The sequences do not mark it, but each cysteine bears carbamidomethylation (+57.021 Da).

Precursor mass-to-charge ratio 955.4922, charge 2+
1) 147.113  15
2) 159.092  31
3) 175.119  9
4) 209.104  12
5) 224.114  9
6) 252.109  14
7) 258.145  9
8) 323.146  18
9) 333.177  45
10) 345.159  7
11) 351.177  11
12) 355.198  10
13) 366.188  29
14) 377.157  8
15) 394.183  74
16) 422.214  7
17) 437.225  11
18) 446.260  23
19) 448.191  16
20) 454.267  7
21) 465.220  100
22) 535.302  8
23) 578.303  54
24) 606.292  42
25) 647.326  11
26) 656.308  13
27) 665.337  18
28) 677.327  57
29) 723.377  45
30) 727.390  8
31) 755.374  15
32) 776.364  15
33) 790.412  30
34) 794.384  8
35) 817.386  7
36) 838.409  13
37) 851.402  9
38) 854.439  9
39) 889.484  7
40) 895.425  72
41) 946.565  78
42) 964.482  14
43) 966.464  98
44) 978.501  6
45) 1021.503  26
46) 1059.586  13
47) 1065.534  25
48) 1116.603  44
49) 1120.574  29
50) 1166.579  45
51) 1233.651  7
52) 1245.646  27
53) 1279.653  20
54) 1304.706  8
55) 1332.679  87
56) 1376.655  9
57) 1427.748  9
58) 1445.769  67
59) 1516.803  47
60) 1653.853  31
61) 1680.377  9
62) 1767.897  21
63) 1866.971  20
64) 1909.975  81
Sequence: (+43.01)-VNHALSEGLGVIACIGEK (prob. 90%)
Modified residues: carbamylation on the N-terminus; Formula: C81H136N24O27S; Theoretical neutral mass: 1908.9727 Da; Precursor mass error: -1.5 ppm; Intensity explained: 69%; Bond coverage: 16 of 17; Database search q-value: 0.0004; Measured neutral mass: 1908.970 Da; Residues the ladder does not order: G16-E17
Assigned peaks: y1 = 147.11; internal HA = 209.10; internal NH-CO = 224.11; internal NH = 252.11; y2-H2O = 258.15; internal NHA = 323.15; y3 = 333.18; internal IAC = 345.16; a3 = 366.19; b3-NH3 = 377.16; b3 = 394.18; a4 = 437.23; y4 = 446.26; b4-NH3 = 448.19; b4 = 465.22; b5 = 578.30; y5 = 606.29; b6-H2O = 647.33; b6 = 665.34; y6 = 677.33; y14^2 = 723.38; b7-H2O = 776.36; y7 = 790.41; b7 = 794.38; b8 = 851.40; y8 = 889.48; b9 = 964.48; b10 = 1021.50; y10 = 1059.59; y11 = 1116.60; b11 = 1120.57; b12 = 1233.65; y12 = 1245.65; b13 = 1304.71; y13 = 1332.68; y14-H2O = 1427.75; y14 = 1445.77; y15 = 1516.80; y16 = 1653.85; y17 = 1767.90; prec = 1909.98

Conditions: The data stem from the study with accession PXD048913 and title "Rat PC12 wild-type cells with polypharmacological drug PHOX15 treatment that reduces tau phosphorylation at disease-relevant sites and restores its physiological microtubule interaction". Species sampled: Rattus norvegicus. Digested with trypsin. Which instrument? Q Exactive.